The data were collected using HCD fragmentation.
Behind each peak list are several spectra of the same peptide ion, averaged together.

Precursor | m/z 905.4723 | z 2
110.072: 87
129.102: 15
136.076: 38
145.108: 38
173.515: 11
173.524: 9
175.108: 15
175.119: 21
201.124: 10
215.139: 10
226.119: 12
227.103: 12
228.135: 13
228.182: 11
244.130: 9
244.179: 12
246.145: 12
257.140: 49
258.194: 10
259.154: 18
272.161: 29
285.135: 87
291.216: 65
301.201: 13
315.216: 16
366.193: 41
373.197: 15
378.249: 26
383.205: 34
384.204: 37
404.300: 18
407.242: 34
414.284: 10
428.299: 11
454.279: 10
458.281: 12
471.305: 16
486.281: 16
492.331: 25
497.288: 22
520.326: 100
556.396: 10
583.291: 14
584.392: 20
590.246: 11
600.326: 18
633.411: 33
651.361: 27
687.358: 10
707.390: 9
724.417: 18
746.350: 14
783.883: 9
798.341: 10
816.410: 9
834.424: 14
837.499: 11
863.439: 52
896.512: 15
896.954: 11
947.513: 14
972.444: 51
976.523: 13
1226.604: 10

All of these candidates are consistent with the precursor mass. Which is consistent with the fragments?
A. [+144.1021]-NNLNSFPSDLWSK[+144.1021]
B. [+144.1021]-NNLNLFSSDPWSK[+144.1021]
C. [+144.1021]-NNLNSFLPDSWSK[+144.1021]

C, [+144.1021]-NNLNSFLPDSWSK[+144.1021].

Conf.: 99%
Assigned peaks:
- 291.216: y1
- 863.439: y6
- 145.108: cleaved tag
- 651.361: y4
- 378.249: y2
- 259.154: b1
- 600.326: b4
- 486.281: b3
- 373.197: b2
- 947.513: b7
- 834.424: b6
- 976.523: y7
- 687.358: b5
- 816.410: b6-H2O